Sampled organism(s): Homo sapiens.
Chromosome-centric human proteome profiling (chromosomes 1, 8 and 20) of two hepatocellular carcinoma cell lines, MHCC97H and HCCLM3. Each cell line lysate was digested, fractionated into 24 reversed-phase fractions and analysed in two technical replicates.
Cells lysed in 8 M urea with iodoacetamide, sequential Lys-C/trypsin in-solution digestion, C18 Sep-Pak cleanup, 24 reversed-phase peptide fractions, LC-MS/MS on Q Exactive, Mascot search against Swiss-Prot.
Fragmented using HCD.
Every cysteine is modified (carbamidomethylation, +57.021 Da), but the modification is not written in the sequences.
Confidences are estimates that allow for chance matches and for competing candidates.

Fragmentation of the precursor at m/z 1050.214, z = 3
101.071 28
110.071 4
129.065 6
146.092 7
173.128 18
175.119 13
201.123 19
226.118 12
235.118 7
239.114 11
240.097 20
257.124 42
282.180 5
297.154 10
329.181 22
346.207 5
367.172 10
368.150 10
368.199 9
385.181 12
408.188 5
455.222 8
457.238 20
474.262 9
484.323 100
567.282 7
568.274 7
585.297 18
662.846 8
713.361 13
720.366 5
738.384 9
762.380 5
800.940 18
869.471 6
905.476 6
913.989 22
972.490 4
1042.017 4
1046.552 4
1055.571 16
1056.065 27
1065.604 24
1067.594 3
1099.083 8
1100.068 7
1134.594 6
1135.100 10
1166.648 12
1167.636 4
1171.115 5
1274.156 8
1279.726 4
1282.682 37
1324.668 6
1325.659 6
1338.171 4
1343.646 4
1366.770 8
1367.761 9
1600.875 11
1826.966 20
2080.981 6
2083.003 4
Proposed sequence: SLQQQPQAASPSVPEPHSLTPVAQADPLVR
How sure: 99%
Lower-ranked matches: none in contention
PTMs: none
Formula: C137H222N40O45
Calculated monoisotopic mass: 3147.6313 Da
Share of listed intensity explained: 74%
Protein: Caprin-1 (CAPRIN1, Q14444)
Protein positions: 326-355
Observed mass: 3147.620 Da
Stretches of unproven order: S1-L2, P6-A8, P11-V13, P14-E15, P16-H17, P21-D26, P27-V29
Assignments: {"175.119": "y1", "484.323": "y4", "1065.604": "y10", "1166.648": "y11", "1279.726": "y12", "1366.770": "y13", "1600.875": "y15", "800.940": "y15++", "1826.966": "y17", "913.989": "y17++", "1055.571": "y20++", "1099.083": "y21++", "1134.594": "y22++", "1282.682": "y25++", "201.123": "b2", "329.181": "b3", "457.238": "b4", "585.297": "b5", "905.476": "y17-NH3++", "1046.552": "y20-H2O++", "1274.156": "y25-NH3++", "567.282": "b5-H2O", "568.274": "b5-NH3", "173.128": "a2", "226.118": "QP internal", "235.118": "PH internal", "257.124": "QQ internal", "297.154": "PQA internal", "385.181": "QQQ internal", "455.222": "PQAAS internal", "101.071": "immonium Q", "110.071": "immonium H", "1056.065": "y20++ isotope", "1135.100": "y22++ isotope"}